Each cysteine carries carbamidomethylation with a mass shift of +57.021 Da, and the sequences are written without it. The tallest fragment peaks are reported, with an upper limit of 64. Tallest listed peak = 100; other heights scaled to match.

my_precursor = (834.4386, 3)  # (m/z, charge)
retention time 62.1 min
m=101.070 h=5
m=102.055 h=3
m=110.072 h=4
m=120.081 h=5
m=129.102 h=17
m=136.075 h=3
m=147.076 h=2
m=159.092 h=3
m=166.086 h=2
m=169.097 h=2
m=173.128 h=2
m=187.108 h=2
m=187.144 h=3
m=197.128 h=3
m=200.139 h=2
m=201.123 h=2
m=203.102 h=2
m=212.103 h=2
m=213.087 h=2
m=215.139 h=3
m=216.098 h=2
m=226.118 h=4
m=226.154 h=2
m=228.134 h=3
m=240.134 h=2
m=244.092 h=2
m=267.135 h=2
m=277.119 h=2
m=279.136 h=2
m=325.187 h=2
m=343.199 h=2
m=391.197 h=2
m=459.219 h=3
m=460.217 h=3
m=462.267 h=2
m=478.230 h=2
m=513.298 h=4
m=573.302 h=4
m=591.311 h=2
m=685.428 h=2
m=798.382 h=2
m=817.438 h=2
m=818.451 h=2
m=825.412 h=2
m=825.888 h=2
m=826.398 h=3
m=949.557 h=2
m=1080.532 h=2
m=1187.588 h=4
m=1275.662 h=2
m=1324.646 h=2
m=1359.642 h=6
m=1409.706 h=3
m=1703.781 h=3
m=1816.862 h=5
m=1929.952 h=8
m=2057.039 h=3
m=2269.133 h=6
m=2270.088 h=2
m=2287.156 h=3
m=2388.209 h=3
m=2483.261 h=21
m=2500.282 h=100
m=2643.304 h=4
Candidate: LTQTKIITQDGDNFKTKTNSTF
Confidence: 0.90
Chemical formula: C109H177N29O38 | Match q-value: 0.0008 | Neutral mass: 2500.294 Da
Peaks accounted for: y1 (166.086); y2 (267.135); y10 (1187.588); y12 (1359.642); y15 (1703.781); y16 (1816.862); y17 (1929.952); y20 (2287.156); y21 (2388.209); b2 (215.139); b3 (343.199); b6 (685.428); y7-NH3^2+ (391.197); y20-H2O (2269.133); y20-NH3 (2270.088); b2-H2O (197.128); b3-H2O (325.187); a2 (187.144); Q immonium (101.070); F immonium (120.081)

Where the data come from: Sample source (organism): Mus musculus. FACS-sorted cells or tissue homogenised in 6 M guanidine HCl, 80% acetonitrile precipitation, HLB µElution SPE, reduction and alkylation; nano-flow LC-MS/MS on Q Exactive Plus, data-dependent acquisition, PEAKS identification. The peptides were analyzed without enzymatic digestion.